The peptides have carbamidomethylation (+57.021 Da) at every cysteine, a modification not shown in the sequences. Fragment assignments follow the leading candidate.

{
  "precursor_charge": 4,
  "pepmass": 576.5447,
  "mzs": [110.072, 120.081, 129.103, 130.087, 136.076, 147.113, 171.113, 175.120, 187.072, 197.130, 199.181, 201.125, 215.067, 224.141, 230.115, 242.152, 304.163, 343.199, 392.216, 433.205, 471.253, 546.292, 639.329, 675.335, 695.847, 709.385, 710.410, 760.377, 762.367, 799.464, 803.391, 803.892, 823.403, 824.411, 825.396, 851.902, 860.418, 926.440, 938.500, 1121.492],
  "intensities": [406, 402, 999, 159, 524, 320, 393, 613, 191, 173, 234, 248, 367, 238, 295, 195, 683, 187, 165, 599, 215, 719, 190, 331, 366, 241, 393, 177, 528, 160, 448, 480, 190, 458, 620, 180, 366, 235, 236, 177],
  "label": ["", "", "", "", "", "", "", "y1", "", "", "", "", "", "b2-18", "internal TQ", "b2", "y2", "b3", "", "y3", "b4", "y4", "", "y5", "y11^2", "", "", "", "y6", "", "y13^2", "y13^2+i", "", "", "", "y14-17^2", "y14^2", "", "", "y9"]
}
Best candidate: (ac)-AKTQINSQLRPMMSELEER 85%
PTMs: acetylation on the N-terminus
Mass error: +3.8 ppm
Share of listed intensity explained: 47%
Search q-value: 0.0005
Taxon: Homo sapiens
Observed mass: 2302.150 Da
Stretches of unproven order: A1-K2, S7-Q8, L9-R10, P11-M13

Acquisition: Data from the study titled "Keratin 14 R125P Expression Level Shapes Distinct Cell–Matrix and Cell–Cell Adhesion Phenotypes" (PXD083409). Organism: Homo sapiens. The study asks how the expression level of the dominant keratin 14 R125P mutation, which causes epidermolysis bullosa simplex, reshapes the adhesome and matrisome. Integrin adhesion complexes were isolated from isogenic human keratinocyte lines expressing defined ratios of wild-type and mutant K14 and quantified by label-free spectral-count proteomics. Sample details: material: integrin adhesion complexes from keratinocytes; time: 72 h culture; extract: DTBP-crosslinked integrin adhesion complex isolation, in-gel trypsin digestion. The sample was digested using trypsin. The experiment used Q Exactive HF as its mass spectrometer.